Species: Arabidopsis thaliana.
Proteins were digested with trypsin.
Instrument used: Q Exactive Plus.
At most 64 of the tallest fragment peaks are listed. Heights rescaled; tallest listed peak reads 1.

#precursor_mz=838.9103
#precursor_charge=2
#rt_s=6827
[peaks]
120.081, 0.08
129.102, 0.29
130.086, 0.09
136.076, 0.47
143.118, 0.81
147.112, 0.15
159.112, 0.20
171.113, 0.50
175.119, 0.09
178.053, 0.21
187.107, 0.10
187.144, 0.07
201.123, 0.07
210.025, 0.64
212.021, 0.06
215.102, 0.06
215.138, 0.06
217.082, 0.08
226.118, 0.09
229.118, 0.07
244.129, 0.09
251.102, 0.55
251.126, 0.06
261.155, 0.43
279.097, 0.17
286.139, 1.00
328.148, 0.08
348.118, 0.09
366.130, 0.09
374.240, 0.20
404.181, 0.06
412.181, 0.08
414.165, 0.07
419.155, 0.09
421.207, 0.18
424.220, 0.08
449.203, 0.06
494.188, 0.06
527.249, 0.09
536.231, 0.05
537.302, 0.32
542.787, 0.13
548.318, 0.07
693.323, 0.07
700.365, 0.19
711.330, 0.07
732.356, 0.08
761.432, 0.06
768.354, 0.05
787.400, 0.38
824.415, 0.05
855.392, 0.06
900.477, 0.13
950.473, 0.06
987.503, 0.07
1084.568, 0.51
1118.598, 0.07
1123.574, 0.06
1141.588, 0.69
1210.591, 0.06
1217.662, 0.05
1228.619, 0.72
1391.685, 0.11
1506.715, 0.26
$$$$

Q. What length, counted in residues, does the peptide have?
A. The peptide is 15 residues long.

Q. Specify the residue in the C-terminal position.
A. It is lysine (K).

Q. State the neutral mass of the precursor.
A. The m/z less the proton mass (1.00728), all multiplied by 2, is 1675.806 Da.

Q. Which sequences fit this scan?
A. AVDYSGPSLSYYINK
Confidence: 99%

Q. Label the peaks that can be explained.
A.
129.102: y1-H2O
130.086: y1-NH3
136.076: immonium Y
143.118: a2
147.112: y1
171.113: b2
187.107: int(VD-CO)
201.123: int(SL)
215.102: int(VD)
244.129: y2-NH3
251.102: int(YS)
261.155: y2
279.097: int(DY)
286.139: b3
348.118: int(DYS-H2O)
366.130: int(DYS)
374.240: y3
414.165: int(SYY)
421.207: a4
449.203: b4
527.249: int(LSYY)
536.231: b5
537.302: y4
542.787: y9^2
700.365: y5
711.330: int(PSLSYY)
787.400: y6
900.477: y7
1084.568: y9
1123.574: y10-H2O
1141.588: y10
1228.619: y11
1391.685: y12
1506.715: y13

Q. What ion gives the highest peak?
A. Assignment for m/z 286.139: b3, i.e. the first 3 residues (AVD), charge 1+.

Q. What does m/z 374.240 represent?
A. That's y3 at m/z 374.240, in other words the last 3 residues (INK), charge 1+.

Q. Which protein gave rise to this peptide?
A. Protein MAINTENANCE OF PSII UNDER HIGH LIGHT 1 (MPH1, Q9FL44), residues 159 to 173 (not unique: other genes encoding it, 2).